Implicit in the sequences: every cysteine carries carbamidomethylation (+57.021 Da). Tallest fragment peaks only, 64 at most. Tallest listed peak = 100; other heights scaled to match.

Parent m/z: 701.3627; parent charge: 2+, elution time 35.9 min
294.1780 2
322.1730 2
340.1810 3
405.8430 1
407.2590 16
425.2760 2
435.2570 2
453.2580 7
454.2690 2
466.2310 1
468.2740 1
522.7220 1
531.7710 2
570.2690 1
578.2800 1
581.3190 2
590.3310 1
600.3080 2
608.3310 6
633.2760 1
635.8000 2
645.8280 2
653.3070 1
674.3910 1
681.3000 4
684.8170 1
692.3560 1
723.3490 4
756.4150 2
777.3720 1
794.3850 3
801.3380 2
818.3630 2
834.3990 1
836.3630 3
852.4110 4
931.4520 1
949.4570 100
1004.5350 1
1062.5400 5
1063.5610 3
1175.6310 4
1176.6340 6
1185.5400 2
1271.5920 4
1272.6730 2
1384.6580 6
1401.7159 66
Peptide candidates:
- EPLLPEDPIEHI (very high)
Modified residues: none
Chemical formula: C64H100N14O21
Precursor error: -5.6 ppm
Matched intensity: 76%
Backbone bonds with an ion: 8 of 11
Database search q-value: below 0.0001
Source protein: Integral membrane protein (PDIGIT_LOCUS6130, A0A9W4XIE3)
Protein's organism: Periconia digitata
Measured neutral mass: 1400.711 Da
Annotated peaks: 949.46 -> y8 | 1401.72 -> precursor | 608.33 -> y5 | 1176.63 -> y10 13C | 1062.54 -> y9 | 1175.63 -> y10 | 852.41 -> y7 | 723.35 -> y6 | 681.30 -> int(PEDPIE) | 340.18 -> b3 | 794.39 -> b7 | 322.17 -> b3-H2O | 435.26 -> b4-H2O | 531.77 -> y9²⁺ | 1272.67 -> y11 | 692.36 -> precursor-H2O²⁺ | 466.23 -> y8-H2O²⁺ | 834.40 -> y7-H2O | 590.33 -> y5-H2O | 931.45 -> y8-H2O | 1004.54 -> b9

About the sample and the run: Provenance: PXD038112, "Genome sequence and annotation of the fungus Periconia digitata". Source species: Periconia digitata. Recorded for this sample: strain: Y3 (CNCM I-4278); material: mycelium. The digesting enzyme was trypsin. Instrument = timsTOF Pro.